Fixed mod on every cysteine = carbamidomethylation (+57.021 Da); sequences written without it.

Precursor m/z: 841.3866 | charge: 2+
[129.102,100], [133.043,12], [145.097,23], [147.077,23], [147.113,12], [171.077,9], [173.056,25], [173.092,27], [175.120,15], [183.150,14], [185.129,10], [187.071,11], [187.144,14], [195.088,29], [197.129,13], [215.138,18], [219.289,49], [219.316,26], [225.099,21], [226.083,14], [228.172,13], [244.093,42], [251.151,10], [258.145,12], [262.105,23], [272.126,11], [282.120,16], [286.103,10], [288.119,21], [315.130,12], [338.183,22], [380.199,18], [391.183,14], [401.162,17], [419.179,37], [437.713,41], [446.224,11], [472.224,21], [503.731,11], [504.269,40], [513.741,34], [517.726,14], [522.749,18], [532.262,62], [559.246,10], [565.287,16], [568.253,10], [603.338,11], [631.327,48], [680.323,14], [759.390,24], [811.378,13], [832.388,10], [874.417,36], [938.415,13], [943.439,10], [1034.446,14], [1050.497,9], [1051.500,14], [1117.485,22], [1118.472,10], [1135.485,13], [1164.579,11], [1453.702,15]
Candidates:
#1 GHSHIVQDCTLTADGA: very high
PTMs: only the fixed ones | Calculated mass: 1680.7526 Da | Mass error: +3.6 ppm | Bonds covered: 11 of 15 | Taxon: Saccharomyces cerevisiae | Measured neutral mass: 1680.759 Da | Residues whose order the peaks leave open: G1-H2, L11-A13, G15-A16
Interpreted peaks: 147.077 -> y2, 262.105 -> y3, 195.088 -> b2, 282.120 -> b3, 419.179 -> b4, 532.262 -> b5, 631.327 -> b6, 759.390 -> b7, 874.417 -> b8, 437.713 -> b8^2+, 1034.446 -> b9, 517.726 -> b9^2+, 1135.485 -> b10, 568.253 -> b10^2+, 244.093 -> y3-H2O, 315.130 -> y4-H2O, 1117.485 -> b10-H2O, 1118.472 -> b10-NH3, 559.246 -> b10-H2O^2+, 391.183 -> a4, 504.269 -> a5, 603.338 -> a6, 288.119 -> int TAD, 338.183 -> int SHI, 133.043 -> immonium C(cam)

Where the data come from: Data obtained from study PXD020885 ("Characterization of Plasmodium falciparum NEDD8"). The sample analysed here came from Saccharomyces cerevisiae. Sample conditions: strain: BY4741; material: anti-HA immunoprecipitate of cell lysate; genotype: rub1 deletion expressing HA-tagged P. falciparum NEDD8; treatment: anti-HA immunoprecipitation; medium: YPD; extract: in-gel tryptic digest. For digestion, trypsin was used. The peptide ions were fragmented by HCD; the mass spectrometer was Q Exactive HF.